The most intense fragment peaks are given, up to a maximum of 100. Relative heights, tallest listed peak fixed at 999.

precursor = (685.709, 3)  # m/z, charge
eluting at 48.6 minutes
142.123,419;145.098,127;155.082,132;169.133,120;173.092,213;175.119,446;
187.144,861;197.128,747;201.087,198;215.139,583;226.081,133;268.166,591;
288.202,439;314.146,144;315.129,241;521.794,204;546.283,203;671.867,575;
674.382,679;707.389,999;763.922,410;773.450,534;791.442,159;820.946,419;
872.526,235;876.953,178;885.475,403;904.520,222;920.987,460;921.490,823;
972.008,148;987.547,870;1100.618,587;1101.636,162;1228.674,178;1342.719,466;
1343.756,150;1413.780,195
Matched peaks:
m/z 707.389: y_12(2+)
m/z 987.547: y_8
m/z 187.144: a_2
m/z 921.490: y_16(2+) 13C
m/z 197.128: b_2-H2O
m/z 674.382: y_5
m/z 268.166: b_3-H2O
m/z 1100.618: y_9
m/z 215.139: b_2
m/z 671.867: y_11(2+)
m/z 773.450: y_6
m/z 1342.719: y_11
m/z 920.987: y_16(2+)
m/z 175.119: y_1
m/z 288.202: y_2
m/z 820.946: y_14(2+)
m/z 763.922: y_13(2+)
m/z 885.475: y_15(2+)
m/z 315.129: AEN internal
m/z 872.526: y_7
m/z 173.092: TA internal
m/z 546.283: y_4
m/z 201.087: AE internal
m/z 1413.780: y_12
m/z 876.953: y_15-NH3(2+)
m/z 1228.674: y_10
m/z 314.146: ANQ internal
m/z 155.082: TA-H2O internal
m/z 145.098: TA-CO internal
Peptide call: LTAENLANQIDVVKEEIR
ID confidence: almost certain, 99%
Close rivals: none in contention
Calculated mass: 2054.1008 Da; Explained intensity: 88%; Bonds covered: 15 of 17; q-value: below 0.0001; Protein match: Peptidase M16 (RAM_05840, A0A9R0U6M0); Protein positions: 115-132; Protein's organism: Amycolatopsis mediterranei; Precursor neutral mass: 2054.105 Da; Stretches of unproven order: L1-T2

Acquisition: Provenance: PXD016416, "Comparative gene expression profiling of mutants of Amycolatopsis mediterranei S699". Taxonomy: Amycolatopsis mediterranei S699. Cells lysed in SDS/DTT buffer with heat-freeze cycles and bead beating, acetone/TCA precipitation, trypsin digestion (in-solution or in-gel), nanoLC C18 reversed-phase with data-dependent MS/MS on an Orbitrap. Sample conditions: material: cells. The peptides come from proteins digested with trypsin. The peptides were measured on Q Exactive.